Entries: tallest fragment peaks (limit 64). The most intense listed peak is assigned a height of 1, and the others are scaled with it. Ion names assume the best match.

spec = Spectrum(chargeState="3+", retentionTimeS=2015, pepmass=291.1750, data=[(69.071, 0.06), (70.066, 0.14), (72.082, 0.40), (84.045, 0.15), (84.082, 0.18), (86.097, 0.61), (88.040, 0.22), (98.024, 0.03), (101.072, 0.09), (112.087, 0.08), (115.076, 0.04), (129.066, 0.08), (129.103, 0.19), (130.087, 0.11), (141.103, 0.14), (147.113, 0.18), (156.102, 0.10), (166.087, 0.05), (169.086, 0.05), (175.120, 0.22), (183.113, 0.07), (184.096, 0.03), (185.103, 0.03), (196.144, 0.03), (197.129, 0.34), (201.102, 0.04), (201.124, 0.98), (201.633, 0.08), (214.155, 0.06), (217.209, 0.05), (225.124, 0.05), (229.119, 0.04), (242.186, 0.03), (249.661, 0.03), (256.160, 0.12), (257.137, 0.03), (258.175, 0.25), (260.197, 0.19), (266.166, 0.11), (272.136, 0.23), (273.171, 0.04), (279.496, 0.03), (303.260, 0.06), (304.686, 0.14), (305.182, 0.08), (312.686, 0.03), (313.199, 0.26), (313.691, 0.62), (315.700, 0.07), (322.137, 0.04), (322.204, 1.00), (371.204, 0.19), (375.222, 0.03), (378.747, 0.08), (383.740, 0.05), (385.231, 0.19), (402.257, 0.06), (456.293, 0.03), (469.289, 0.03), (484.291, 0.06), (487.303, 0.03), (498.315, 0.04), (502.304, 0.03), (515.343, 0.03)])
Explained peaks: 175.120 (y1), 402.257 (y3), 201.633 (y3²⁺), 515.343 (y4), 258.175 (y4²⁺), 322.204 (y5²⁺), 378.747 (y6²⁺), 229.119 (b2), 385.231 (y3-NH3), 498.315 (y4-NH3), 249.661 (y4-NH3²⁺), 313.691 (y5-NH3²⁺), 88.040 (a1), 201.124 (a2), 469.289 (int QLAR), 84.045 (Q-NH3 immonium), 86.097 (L/I immonium), 101.072 (Q immonium), 112.087 (R-NH3 immonium)
Best hit: DIQLARR
How sure: secure, 98%
PTMs: none; Molecular formula: C36H66N14O11; Calculated monoisotopic mass: 870.5035 Da; Precursor error: -0.4 ppm; Explained intensity: 53%; Bonds covered: 5 of 6; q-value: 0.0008; Observed mass: 870.503 Da

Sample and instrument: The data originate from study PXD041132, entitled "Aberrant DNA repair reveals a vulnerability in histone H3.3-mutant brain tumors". Taxonomy: Homo sapiens. Recorded for this sample: strain: U2OS; material: cells (histone gel bands from total extract). The proteins underwent trypsin digestion. Precursors were fragmented using HCD; instrument: Q Exactive HF.